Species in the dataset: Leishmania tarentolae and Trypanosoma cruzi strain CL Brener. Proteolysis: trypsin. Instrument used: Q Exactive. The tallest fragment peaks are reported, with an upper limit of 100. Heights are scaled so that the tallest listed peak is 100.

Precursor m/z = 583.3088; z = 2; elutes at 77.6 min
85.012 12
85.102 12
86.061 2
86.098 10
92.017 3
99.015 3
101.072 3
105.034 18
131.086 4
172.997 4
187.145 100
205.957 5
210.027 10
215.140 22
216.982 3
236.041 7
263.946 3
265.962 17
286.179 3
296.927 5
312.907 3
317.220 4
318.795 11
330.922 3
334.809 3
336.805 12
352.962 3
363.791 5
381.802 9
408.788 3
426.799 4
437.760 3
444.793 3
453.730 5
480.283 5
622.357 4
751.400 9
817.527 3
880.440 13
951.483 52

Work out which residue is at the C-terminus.
Lysine, written K.

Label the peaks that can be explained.
187.145  a2
951.483  y9
215.140  b2
880.440  y8
86.098  imm(L/I)
751.400  y7
480.283  y4
317.220  y3
622.357  y6
286.179  b3

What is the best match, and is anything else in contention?
TIAEEAAYGIK
Certainty: 99%
Other candidates: nothing close

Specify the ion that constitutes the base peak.
The peak at m/z 187.145 is assigned to a2, which represents the first 2 residues (TI), charge 1+, minus CO.

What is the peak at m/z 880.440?
It is y8 at m/z 880.440: the last 8 residues (EEAAYGIK), charge 1+.

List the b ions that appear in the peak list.
b2 and b3.